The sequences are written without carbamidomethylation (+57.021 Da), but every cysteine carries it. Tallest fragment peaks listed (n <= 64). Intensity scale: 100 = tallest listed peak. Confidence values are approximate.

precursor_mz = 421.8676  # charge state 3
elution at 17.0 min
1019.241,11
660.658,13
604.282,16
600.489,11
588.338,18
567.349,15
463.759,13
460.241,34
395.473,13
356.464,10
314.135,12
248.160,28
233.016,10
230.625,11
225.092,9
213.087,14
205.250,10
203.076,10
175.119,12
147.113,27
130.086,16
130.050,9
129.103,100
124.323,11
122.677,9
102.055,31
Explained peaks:
y1+ 147.113
y2+ 248.160
y4+ 460.241
y4++ 230.625
b5+ 604.282
y1-H2O+ 129.103
y1-NH3+ 130.086
int. PDT 314.135
imm(E) 102.055
Best match: KM(ox)VNDAEPDTK - 0.90
Modified residues: oxidation on M2; Formula: C51H86N14O21S; Calculated monoisotopic mass: 1262.5813 Da; Precursor mass error: -0.2 ppm; Intensity explained: 58%; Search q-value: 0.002; Protein's organism: Homo sapiens; Observed mass: 1262.581 Da; Stretches of unproven order: K1-D5, A6-E7, P8-D9

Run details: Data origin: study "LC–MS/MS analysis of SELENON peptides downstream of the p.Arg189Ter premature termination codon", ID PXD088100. The sample material stems from Homo sapiens. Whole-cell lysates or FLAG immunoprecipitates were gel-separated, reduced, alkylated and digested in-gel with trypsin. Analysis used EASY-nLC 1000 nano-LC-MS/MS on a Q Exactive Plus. The proteins were cleaved with trypsin. Fragmented by HCD.